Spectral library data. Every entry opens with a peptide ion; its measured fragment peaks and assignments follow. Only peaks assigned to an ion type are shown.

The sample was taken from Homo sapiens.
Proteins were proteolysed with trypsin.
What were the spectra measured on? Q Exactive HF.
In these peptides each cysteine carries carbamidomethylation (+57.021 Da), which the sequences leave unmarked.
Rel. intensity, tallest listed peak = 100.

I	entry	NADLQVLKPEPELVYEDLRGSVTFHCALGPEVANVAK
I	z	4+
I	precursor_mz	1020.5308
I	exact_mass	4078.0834
"Peak m/z","rel_int","Annotation"
"110.071","89","imm(H)"
"120.081","29","imm(F)"
"129.102","81","y(1)-H2O"
"147.112","13","y(1)"
"158.093","11","a(2)"
"186.087","78","b(2)"
"199.108","10","internal PE-CO"
"218.150","47","y(2)"
"227.103","34","internal PE"
"242.186","10","internal LK"
"301.115","45","b(3)"
"357.174","10","internal DLQ"
"414.196","41","b(4)"
"542.255","34","b(5)"
"601.366","10","y(6)"
"624.295","12","b(6)-NH3"
"641.323","54","b(6)"
"683.349","10","y(13) 2+"
"709.371","12","y(20) 3+"
"737.377","12","b(7)-NH3"
"754.403","15","b(7)"
"827.455","50","y(8)"
"884.482","100","y(9)"
"991.156","22","y(27) 3+"
"997.559","38","y(10)"
"1004.500","27","b(26) 3+"
"1028.167","26","b(27) 3+"
"1066.528","54","y(29) 3+"
"1068.596","27","y(11)"
"1109.253","21","y(30) 3+"
"1228.620","38","y(12)"
"1349.165","8","b(24)-NH3 2+"
"1357.688","38","b(24) 2+"
"1599.327","18","y(29) 2+"
How sure: 99%